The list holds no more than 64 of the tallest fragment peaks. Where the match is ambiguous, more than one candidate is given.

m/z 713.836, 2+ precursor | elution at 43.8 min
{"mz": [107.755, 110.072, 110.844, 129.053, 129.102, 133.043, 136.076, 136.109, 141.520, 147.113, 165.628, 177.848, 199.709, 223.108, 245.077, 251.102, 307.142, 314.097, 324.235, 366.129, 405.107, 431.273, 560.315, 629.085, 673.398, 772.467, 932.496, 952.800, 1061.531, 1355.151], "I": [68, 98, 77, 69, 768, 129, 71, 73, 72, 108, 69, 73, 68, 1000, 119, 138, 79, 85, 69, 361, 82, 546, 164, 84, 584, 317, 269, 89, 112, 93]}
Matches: {"SYDEC[+57.0215]VLEGRAK": 0.99}
Theoretical neutral mass: 1425.6558 Da
Cleavages seen: 8 of 11
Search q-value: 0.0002
Measured neutral mass: 1425.657 Da
Fragment assignments: 129.102 (y1-H2O), 133.043 (immonium C(cam)), 136.076 (immonium Y), 147.113 (y1), 223.108 (a2), 245.077 (internal-DE), 251.102 (b2), 366.129 (b3), 405.107 (internal-DEC[+57.0215]), 431.273 (y4), 560.315 (y5), 673.398 (y6), 772.467 (y7), 932.496 (y8), 1061.531 (y9)

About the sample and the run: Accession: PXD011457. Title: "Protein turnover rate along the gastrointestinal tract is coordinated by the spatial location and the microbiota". Origin (species): Mus musculus. Sample details: fraction: SAX fraction pH 11. Digestion: trypsin. Frag. method: HCD.